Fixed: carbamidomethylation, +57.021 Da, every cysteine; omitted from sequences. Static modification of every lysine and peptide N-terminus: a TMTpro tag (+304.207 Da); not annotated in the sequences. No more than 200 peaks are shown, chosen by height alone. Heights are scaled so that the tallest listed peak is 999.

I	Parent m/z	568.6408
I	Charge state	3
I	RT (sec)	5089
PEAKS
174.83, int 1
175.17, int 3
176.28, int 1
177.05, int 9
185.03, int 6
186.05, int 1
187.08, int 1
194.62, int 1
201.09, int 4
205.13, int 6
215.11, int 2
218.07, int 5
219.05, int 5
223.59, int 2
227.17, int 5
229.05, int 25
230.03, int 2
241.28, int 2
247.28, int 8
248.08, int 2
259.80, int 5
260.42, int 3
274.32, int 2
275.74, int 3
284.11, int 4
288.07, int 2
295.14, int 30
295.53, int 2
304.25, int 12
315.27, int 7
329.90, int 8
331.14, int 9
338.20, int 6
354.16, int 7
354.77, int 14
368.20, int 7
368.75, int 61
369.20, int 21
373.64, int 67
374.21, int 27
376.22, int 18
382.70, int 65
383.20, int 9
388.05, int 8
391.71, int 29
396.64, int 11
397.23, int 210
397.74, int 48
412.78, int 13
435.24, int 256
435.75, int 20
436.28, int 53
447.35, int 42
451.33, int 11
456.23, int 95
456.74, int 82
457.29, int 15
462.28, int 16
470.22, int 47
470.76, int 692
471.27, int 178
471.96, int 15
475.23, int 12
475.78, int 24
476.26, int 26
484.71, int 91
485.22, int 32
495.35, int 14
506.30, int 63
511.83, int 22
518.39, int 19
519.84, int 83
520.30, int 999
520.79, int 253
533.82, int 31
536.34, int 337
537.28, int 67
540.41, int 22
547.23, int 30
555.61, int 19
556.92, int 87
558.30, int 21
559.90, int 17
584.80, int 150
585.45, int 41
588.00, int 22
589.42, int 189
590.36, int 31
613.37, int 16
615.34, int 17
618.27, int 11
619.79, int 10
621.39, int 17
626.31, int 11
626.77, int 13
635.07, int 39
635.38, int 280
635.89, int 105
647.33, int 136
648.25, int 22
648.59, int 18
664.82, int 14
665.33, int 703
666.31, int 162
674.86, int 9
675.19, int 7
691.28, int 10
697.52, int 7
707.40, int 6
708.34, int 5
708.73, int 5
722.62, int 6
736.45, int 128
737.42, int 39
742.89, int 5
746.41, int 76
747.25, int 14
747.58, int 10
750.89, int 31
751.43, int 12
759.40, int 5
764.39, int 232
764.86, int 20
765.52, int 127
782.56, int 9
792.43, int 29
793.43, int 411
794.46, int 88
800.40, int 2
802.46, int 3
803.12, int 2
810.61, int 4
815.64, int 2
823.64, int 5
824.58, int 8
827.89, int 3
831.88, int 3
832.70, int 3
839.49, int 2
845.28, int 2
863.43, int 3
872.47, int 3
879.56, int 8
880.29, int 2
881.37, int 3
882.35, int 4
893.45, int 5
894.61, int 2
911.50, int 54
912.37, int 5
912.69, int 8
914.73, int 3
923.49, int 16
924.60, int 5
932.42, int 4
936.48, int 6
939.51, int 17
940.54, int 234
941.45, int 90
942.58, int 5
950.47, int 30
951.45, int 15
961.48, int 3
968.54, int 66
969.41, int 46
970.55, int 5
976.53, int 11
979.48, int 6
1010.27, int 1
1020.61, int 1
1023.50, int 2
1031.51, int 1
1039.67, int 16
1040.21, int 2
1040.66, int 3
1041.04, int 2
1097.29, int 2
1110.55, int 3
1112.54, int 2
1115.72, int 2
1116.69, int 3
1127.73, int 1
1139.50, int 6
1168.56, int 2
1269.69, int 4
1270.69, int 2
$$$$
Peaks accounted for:
y3 +PYR	435.24
y4 +T	536.34
y5 +E	665.33
y6 +V	764.39
y6(2+)	382.70
y7 +F	911.50
y7(2+)	456.23
y8 +G	968.54
y8(2+)	484.71
y9(2+) +F	558.30
b3 +VNA	589.42
b4 +F	736.45
b5 +G	793.43
b5(2+)	397.23
b6 +F	940.54
b6(2+)	470.76
b7(2+) +V	520.30
b9(2+) +ET	635.38
y5-H2O	647.33
y6-H2O	746.41
y7-H2O(2+)	447.35
y8-H2O	950.47
y8-H2O(2+)	475.78
b8(2+) or y10-H2O(2+)	584.80
y4 M+1	537.28
b3 M+1	590.36
y5-H2O M+1	648.25
y5 M+1	666.31
b4 M+1	737.42
y6-H2O M+1	747.25
b5 M+1	794.46
y7 M+1	912.37
b6 M+1	941.45
y8-H2O M+1	951.45
y8 M+1	969.41
Sequence: VNAFGFVETPYR
ID confidence: 99%
PTMs: only the fixed ones
Formula: C74[13C]7H119N17[15N]2O21
Calculated mass: 1702.9003 Da
Precursor mass error: +0.1 ppm
Backbone bonds with an ion: 7 of 11
Protein: DNA-directed RNA polymerase subunit beta (rpoB, A0A291QE99)
Location: 492-503
Order taken from the database: V1-A3, P10-R12

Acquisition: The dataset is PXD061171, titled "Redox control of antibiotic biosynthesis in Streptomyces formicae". Taxonomy: Streptomyces formicae. Experimental condition: material: whole-cell biomass; medium: SFM agar; time: 5 days growth. The proteins underwent trypsin digestion. Instrument: Orbitrap Eclipse (fragmentation by CID). The fragment scans are low resolution (about ±0.5 m/z).